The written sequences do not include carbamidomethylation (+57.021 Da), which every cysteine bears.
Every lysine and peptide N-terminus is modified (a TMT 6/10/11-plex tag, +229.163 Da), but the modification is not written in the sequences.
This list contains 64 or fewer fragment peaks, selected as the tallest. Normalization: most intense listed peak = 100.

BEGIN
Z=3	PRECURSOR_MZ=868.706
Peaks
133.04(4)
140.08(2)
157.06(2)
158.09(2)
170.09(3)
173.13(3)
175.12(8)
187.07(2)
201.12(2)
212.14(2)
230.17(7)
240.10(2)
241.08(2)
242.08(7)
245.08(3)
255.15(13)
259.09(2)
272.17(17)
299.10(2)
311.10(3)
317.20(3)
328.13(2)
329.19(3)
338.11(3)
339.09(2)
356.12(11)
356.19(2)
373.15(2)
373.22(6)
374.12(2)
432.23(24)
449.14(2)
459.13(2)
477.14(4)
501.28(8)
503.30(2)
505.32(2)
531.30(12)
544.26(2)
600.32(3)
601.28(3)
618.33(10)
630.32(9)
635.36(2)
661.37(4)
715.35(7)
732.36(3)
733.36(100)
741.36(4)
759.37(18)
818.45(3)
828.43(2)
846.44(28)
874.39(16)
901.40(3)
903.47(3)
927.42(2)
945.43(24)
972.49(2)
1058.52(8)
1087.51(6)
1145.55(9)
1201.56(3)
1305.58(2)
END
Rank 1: SDVSDIGS(+79.97)DNCSLADEEQTPR (99%)
Mods: phosphorylation on S8 | Formula: C97[13C]4H164N28[15N]O47PS | Calculated mass: 2603.0897 Da | Intensity explained: 86% | Organism: Mus musculus | Precursor neutral mass: 2603.096 Da
Annotated peaks:
133.04  imm C(cam)
158.09  y1-NH3
173.13  SL-CO internal
175.12  y1
187.07  AD internal
201.12  SL internal
230.17  whole tag
241.08  EE-H2O internal
245.08  DE internal
255.15  y2-NH3
259.09  EE internal
272.17  y2
317.20  b1
338.11  IGS(+79.97) internal
356.19  y3-NH3
373.22  y3
374.12  DEE internal
432.23  b2
477.14  DNCS internal
501.28  y4
503.30  a3
531.30  b3
600.32  b4-H2O
618.33  b4
630.32  y5
715.35  b5-H2O
733.36  b5
741.36  y6-H2O
759.37  y6
818.45  a6
828.43  b6-H2O
846.44  b6
874.39  y7
903.47  b7
927.42  y8-H2O
945.43  y8
972.49  b8-H3PO4
1058.52  y9
1087.51  b9-H3PO4
1145.55  y10
1201.56  b10-H3PO4
1305.58  y11

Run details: The sample is from Mus musculus.